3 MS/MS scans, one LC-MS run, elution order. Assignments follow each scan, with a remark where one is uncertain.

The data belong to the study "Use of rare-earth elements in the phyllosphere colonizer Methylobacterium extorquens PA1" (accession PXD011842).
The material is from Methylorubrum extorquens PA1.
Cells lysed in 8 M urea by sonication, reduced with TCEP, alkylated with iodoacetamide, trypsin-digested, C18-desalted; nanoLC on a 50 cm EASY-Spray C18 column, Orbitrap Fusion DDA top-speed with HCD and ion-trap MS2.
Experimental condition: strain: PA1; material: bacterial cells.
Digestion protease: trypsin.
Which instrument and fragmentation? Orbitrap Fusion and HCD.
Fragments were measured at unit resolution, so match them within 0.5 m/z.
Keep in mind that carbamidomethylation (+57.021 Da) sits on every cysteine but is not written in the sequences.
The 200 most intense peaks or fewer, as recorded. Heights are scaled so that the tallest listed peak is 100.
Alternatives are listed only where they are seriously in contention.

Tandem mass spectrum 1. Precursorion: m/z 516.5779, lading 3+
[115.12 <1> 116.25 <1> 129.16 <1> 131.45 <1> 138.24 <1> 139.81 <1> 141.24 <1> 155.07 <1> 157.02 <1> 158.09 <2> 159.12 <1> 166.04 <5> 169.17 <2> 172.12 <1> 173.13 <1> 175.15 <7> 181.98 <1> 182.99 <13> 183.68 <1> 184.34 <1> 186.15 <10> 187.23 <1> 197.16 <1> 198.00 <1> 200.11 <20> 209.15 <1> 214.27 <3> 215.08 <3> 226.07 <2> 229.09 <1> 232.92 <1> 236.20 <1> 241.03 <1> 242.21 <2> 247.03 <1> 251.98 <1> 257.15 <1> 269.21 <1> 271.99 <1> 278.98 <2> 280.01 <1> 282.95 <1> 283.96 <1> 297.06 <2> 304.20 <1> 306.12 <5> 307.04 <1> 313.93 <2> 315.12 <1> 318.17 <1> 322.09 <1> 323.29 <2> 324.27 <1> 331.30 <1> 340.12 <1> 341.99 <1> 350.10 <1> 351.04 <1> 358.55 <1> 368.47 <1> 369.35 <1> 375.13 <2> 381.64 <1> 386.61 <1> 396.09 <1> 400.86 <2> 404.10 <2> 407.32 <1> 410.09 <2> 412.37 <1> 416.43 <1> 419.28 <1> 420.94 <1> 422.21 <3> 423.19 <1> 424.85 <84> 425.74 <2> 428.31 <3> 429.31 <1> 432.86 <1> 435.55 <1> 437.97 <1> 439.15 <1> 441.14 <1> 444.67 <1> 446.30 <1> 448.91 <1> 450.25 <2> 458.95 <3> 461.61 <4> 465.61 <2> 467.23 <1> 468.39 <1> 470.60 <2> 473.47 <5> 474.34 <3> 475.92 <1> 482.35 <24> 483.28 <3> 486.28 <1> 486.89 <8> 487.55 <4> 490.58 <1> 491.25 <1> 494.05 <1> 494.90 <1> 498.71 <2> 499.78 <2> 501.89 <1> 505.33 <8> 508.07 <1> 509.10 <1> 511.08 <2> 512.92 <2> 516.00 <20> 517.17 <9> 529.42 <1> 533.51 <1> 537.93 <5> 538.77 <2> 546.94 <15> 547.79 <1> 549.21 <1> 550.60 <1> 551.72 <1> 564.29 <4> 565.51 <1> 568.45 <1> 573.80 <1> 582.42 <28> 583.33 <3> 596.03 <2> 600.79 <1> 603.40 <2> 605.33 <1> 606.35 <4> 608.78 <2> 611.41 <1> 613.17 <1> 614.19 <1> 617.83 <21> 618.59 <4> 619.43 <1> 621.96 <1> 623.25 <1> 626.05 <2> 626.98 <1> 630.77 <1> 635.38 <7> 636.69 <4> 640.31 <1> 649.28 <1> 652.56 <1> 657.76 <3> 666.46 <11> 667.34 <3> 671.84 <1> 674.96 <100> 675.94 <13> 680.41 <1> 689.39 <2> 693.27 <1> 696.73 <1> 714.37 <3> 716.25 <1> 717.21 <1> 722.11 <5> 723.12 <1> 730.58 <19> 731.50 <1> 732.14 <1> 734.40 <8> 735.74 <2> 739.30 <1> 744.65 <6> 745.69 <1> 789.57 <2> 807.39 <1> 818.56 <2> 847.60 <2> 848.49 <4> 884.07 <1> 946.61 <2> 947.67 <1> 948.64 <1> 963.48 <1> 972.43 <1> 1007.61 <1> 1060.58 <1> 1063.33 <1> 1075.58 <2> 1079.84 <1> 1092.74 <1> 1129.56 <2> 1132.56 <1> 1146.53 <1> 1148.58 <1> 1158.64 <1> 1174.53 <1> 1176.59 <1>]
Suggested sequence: AQNAAEN[Deamidated]GRPYAER (prob. 99%)
Annotated peaks:
y1	175.15
b2-NH3	182.99
b2	200.11
b3-NH3	297.06
y7^2+	424.85
y8^2+	482.35
y9^2+	546.94
y10^2+	582.42
y11^2+	617.83
y5	635.38
y12^2+	674.96
y7	848.49

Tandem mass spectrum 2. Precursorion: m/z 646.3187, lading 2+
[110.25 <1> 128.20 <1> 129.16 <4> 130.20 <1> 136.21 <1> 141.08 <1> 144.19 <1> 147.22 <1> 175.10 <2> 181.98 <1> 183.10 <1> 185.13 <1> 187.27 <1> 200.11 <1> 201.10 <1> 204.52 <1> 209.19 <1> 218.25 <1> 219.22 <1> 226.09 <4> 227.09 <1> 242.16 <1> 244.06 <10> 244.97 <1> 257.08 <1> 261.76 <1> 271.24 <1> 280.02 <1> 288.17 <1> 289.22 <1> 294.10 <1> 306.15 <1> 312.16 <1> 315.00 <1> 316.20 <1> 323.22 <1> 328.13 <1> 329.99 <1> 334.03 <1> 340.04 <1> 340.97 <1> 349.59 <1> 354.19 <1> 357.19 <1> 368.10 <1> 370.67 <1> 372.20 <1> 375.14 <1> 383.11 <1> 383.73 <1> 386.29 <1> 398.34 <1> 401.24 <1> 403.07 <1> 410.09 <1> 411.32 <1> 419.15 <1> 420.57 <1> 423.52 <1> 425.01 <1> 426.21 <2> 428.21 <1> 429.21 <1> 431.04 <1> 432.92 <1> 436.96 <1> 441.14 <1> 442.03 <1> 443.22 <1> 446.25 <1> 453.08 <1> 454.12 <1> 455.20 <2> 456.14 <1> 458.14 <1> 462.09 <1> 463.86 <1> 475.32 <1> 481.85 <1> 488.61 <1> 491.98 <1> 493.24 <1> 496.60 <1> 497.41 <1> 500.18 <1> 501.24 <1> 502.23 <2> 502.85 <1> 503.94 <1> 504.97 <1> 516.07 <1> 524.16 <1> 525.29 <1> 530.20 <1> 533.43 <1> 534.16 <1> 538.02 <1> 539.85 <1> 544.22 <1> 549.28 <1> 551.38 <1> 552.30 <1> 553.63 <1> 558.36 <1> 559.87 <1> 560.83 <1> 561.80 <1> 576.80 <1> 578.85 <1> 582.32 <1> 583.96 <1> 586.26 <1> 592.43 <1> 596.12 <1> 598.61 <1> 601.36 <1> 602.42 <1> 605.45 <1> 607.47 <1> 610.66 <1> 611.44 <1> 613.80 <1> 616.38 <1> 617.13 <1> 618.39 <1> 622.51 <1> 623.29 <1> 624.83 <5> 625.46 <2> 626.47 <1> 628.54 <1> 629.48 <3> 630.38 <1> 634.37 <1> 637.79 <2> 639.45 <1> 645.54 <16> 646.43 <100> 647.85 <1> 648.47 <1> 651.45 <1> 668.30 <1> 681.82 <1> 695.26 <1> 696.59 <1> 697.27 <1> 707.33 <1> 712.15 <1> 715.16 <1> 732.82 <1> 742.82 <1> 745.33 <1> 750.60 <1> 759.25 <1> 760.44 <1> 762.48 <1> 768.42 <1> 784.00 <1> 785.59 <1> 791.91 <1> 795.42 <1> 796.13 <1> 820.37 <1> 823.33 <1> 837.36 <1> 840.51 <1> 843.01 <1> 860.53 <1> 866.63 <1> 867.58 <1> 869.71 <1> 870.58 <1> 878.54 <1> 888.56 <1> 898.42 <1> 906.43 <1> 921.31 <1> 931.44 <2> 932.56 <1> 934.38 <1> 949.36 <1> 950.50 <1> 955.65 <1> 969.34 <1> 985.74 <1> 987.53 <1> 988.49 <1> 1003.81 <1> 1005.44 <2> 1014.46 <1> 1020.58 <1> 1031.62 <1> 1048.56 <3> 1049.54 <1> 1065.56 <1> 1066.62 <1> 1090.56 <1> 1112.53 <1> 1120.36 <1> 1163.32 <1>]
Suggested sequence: [Carbamyl]-SSAHATSTYVPK (prob. 75%)
Annotated peaks:
y1-H2O	129.16
Imm-Y	136.21
y1	147.22
b2-H2O	200.11
b2	218.25
y2-H2O	226.09
y2	244.06
b4	426.21
y9^2+	502.23
y5	607.47
b8-H2O	768.42
y8	866.63
y8 isotope	867.58
b9-H2O	931.44
b9-H2O isotope	932.56
b9	949.36
b9 isotope	950.50
b10	1048.56
b10 isotope	1049.54

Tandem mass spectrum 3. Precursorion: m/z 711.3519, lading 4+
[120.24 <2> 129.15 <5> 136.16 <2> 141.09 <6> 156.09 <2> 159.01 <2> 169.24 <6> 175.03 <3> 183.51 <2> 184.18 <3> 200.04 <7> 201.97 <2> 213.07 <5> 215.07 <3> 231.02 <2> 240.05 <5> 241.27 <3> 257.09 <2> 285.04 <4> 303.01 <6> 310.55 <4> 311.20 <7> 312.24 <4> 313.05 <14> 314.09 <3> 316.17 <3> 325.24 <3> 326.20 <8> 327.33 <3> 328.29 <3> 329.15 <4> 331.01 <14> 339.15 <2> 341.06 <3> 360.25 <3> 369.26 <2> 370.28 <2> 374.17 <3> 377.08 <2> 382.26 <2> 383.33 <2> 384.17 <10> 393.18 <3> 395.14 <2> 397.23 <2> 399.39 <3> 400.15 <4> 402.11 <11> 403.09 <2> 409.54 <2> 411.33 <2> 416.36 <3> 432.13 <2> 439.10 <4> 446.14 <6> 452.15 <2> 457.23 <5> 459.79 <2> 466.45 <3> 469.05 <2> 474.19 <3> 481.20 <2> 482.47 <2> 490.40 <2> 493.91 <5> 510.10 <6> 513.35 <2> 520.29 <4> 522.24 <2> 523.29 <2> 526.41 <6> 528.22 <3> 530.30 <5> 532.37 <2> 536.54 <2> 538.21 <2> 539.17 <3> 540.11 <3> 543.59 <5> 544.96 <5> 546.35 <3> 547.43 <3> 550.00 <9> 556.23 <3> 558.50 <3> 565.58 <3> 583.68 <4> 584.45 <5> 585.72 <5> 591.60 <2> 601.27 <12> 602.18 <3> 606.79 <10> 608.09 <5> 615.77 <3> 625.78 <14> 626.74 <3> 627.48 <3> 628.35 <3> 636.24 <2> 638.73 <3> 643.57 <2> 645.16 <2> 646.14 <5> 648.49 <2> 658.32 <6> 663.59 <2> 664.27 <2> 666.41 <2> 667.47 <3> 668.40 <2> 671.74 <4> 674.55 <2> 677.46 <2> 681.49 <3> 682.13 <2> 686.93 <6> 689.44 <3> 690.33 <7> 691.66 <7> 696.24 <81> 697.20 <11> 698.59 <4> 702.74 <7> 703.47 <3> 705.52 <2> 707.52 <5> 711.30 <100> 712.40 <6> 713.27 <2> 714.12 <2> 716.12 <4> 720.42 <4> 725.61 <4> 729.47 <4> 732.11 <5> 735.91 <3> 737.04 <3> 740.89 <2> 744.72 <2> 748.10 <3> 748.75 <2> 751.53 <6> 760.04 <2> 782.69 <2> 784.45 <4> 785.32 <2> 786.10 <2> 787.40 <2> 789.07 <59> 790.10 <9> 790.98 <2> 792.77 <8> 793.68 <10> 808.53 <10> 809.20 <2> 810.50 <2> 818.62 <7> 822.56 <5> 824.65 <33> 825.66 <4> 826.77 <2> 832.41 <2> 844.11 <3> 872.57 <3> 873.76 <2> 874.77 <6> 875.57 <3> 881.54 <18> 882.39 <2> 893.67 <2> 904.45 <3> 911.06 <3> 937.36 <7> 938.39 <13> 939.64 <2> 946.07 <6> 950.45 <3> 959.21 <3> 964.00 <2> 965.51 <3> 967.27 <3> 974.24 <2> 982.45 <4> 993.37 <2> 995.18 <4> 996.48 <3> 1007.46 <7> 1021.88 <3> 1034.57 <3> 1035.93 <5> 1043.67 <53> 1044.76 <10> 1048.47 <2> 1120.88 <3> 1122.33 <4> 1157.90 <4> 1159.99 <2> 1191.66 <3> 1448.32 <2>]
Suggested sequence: [Carbamyl]-GTEAQAGVPDLLAPHSESTQSTHRPGR (prob. 75%)
Annotated peaks:
y1	175.03
b2	201.97
y3-H2O	311.20
b3-H2O	313.05
y3	329.15
b3	331.01
b4-H2O	384.17
b4	402.11
b4 isotope	403.09
y15^3+	550.00
b6	601.27
b6 isotope	602.18
y19^3+	696.24
y14^2+	789.07
y15^2+	824.65
y17^2+	937.36
y8	938.39
y19^2+	1043.67